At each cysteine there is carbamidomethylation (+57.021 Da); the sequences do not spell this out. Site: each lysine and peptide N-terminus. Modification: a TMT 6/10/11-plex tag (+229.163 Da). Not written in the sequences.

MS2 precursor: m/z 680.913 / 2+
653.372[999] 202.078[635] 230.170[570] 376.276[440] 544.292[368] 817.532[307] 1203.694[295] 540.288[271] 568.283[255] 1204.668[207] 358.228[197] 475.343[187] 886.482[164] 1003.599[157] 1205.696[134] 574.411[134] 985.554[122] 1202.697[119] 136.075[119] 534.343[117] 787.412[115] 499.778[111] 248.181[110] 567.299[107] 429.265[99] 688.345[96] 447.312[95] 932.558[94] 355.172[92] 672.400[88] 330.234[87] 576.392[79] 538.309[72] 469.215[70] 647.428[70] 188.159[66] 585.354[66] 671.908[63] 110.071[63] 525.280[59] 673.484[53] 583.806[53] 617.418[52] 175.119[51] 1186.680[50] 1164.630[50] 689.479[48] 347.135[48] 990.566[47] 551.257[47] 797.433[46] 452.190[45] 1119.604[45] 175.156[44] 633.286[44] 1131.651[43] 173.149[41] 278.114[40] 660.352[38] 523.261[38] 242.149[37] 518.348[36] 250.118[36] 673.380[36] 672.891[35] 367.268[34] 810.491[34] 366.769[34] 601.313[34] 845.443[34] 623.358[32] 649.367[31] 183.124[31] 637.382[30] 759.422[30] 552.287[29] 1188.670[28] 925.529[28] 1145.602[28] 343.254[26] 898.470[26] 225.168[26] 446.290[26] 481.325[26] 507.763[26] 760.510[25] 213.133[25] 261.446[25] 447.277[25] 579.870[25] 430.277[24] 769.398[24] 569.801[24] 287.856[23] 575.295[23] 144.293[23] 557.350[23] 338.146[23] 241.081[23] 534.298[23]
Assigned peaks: tag ion at 230.170 | a1 at 330.234 | b1 at 358.228 | y1 at 376.276 | b2 at 429.265 | y2 at 475.343 | b3 at 544.292 | y3 at 574.411 | b4 at 601.313 | a5 at 660.352 | precursor-H2O(2+) at 671.908 | precursor-NH3(2+) at 672.400 | y4 at 673.484 | b5 at 688.345 | a6 at 759.422 | y5 at 760.510 | b6-H2O at 769.398 | b6 at 787.412 | y6 at 817.532 | b7 at 886.482 | y7 at 932.558 | b8 at 985.554 | y8 at 1003.599
Shortlist:
#1 QADGSVVVK (confidence 99%)
Calculated mass: 1359.8128 Da; Share of listed intensity explained: 37%; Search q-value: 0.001; Neutral mass: 1359.811 Da; Residues the ladder does not order: none

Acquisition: Sample origin: Chryseobacterium sp. P567. The sample: strain: WX1; material: cells; time: 24 h; medium: doxycycline degradation medium. The peptides result from digestion with trypsin. Setup: Orbitrap Exploris 480, HCD.